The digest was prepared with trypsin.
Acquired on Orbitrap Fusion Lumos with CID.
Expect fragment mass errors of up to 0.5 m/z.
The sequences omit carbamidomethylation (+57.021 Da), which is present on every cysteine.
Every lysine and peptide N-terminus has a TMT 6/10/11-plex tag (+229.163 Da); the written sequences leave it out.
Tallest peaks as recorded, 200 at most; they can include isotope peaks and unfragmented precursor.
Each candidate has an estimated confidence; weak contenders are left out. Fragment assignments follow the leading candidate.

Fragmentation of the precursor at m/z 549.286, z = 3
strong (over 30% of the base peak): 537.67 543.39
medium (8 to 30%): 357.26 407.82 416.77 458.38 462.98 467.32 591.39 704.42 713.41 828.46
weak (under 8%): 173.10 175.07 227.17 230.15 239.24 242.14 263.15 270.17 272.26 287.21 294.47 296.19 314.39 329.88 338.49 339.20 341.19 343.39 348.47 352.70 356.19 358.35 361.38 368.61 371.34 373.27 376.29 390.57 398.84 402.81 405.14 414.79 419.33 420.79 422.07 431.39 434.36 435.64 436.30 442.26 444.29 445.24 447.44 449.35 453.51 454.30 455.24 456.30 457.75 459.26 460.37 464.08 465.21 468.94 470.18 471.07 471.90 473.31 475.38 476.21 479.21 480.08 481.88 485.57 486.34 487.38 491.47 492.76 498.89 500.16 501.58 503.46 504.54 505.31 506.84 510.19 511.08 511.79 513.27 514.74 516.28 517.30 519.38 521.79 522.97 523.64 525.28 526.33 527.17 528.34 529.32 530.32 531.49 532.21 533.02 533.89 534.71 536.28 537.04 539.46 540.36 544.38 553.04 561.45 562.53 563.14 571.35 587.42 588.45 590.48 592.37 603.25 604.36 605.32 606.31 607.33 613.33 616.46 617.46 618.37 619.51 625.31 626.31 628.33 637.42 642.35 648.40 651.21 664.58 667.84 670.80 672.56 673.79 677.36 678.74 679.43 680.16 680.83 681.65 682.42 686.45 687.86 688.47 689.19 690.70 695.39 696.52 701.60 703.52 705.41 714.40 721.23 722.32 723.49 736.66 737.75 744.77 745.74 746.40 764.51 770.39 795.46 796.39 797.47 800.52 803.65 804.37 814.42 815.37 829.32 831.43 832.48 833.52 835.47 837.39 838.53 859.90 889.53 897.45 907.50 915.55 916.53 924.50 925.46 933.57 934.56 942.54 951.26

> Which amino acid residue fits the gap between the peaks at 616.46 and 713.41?
The separation is 96.95, consistent with proline (P) at residue mass 97.05.

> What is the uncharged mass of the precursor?
1644.836 Da. Working: subtract the proton mass 1.00728 from the m/z, then multiply by 3.

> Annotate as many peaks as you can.
352.70 = b4²⁺; 357.26 = y6²⁺; 407.82 = y7²⁺; 416.77 = b5²⁺; 458.38 = b6-H2O²⁺; 462.98 = y8-H2O²⁺; 467.32 = b6²⁺; 471.90 = y8²⁺; 519.38 = y9-H2O²⁺; 528.34 = y9²⁺; 543.39 = precursor-H2O³⁺; 591.39 = b3; 592.37 = b3+i; 616.46 = y5; 687.86 = b10²⁺; 704.42 = b4; 705.41 = b4+i; 713.41 = y6; 714.40 = y6+i; 814.42 = y7; 815.37 = y7+i; 832.48 = b5; 833.52 = b5+i; 933.57 = b6; 934.56 = b6+i

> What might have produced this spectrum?
MTEIQTPENTPR 0.99

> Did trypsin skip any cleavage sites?
Missed cleavages: none.

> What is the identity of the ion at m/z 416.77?
m/z 416.77 = b5²⁺; the first 5 residues (MTEIQ), charge 2+.

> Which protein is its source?
Structural maintenance of chromosomes protein 4 (SMC4, Q9NTJ3), residues 681 to 692.